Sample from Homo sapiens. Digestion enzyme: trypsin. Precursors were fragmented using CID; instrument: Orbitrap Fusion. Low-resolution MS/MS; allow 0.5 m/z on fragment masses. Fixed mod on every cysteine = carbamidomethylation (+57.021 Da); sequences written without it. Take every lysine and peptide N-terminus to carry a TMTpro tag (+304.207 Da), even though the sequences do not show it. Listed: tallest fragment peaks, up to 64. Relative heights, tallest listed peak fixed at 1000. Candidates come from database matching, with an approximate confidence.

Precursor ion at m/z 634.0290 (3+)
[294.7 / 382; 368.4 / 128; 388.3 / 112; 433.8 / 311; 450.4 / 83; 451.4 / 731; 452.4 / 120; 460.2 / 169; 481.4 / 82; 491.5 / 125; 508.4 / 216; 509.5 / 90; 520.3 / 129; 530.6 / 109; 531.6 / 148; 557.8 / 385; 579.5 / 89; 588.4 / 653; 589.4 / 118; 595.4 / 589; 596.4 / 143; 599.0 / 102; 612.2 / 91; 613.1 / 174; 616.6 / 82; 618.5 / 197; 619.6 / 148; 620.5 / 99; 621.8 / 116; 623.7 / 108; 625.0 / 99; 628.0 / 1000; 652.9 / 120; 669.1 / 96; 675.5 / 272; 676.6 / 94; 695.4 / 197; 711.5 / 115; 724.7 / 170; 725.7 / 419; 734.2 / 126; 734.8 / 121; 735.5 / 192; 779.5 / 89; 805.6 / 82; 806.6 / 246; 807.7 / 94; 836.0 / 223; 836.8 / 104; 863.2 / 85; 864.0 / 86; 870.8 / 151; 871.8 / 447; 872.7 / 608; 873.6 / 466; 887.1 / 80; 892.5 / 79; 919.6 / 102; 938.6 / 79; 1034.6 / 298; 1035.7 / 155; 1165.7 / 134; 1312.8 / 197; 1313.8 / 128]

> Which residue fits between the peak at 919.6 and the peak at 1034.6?
The match is aspartate (D): gap 115.0, residue mass 115.0.

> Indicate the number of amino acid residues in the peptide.
It has 11 residues.

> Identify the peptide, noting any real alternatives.
SIIGMIDMFHK (firm)

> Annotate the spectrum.
294.7 (y2^2+), 368.4 (y3^2+), 433.8 (y4^2+), 451.4 (y1), 452.4 (y1 M+1), 491.5 (y5^2+), 588.4 (y2), 589.4 (y2 M+1), 618.5 (b3), 628.0 (p-H2O^3+), 675.5 (b4), 676.6 (b4 M+1), 725.7 (b10^2+), 735.5 (y3), 806.6 (b5), 807.7 (b5 M+1), 919.6 (b6), 1034.6 (b7), 1035.7 (b7 M+1), 1165.7 (b8), 1312.8 (b9), 1313.8 (b9 M+1)

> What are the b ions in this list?
b3, b4, b5, b6, b7, b8, b9 and b10.

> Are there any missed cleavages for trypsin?
Count: 0.

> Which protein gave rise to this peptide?
Protein S100-A7A (S100A7A, Q86SG5), residues 9 to 19 (not unique: other genes encoding it, 1).